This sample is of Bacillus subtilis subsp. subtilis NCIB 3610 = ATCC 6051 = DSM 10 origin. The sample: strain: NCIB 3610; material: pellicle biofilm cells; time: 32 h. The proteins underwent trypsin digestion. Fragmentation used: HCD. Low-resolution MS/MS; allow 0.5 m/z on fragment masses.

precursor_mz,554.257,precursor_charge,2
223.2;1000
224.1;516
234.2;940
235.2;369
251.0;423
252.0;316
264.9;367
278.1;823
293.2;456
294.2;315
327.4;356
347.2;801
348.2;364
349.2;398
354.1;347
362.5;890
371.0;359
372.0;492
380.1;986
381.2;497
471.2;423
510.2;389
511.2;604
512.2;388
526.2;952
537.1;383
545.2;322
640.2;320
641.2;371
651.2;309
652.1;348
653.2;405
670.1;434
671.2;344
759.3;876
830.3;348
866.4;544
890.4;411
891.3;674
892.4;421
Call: YNAPSIDGDR - very likely
Elemental formula: C46H70N14O18 | Bond coverage: 3 of 9 | Protein match: Endo-1,4-beta-xylanase A (xynA, P18429) | Species: Bacillus subtilis | Measured neutral mass: 1106.499 Da
Peak labels:
278.1	b2
347.2	y3
349.2	b3
380.1	y7 2+
545.2	precursor-H2O 2+
759.3	y7
830.3	y8